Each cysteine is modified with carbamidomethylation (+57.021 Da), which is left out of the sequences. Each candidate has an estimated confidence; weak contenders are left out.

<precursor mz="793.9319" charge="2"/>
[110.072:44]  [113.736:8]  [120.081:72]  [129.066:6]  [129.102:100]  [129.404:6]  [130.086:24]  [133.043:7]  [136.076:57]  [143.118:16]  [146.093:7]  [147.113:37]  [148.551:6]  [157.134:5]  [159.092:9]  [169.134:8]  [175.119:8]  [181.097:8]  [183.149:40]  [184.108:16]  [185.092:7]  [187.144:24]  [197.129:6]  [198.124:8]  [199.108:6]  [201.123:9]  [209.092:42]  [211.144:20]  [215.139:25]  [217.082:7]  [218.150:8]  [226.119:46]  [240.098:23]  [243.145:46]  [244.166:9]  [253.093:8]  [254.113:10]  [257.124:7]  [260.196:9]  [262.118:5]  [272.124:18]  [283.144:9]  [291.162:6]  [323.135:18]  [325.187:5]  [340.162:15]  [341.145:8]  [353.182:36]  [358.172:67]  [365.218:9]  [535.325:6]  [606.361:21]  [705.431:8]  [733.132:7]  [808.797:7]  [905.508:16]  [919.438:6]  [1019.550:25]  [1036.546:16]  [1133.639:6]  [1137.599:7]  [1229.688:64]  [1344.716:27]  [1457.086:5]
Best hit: NKDPINEAVAGLFAK (99%)
Molecular formula: C71H115N19O22
Explained intensity: 56%
Cleavages seen: 10 of 14
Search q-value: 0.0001
Observed mass: 1585.849 Da
Ions assigned: y(1)-18 at 129.102, imm F at 120.081, b(3) at 358.172, y(12) at 1229.688, b(2) at 243.145, b(2)-17 at 226.119, internal PI-28 at 183.149, y(1) at 147.113, y(13) at 1344.716, y(10) at 1019.550, y(1)-17 at 130.086, y(6) at 606.361, internal PI at 211.144, y(9) at 905.508, b(3)-18 at 340.162, y(3) at 365.218, y(2)-17 at 201.123, y(7) at 705.431, y(2) at 218.150, b(3)-17 at 341.145, y(5) at 535.325, internal AG at 129.066, internal PIN at 325.187

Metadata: Enzyme: trypsin. MS instrument: Q Exactive.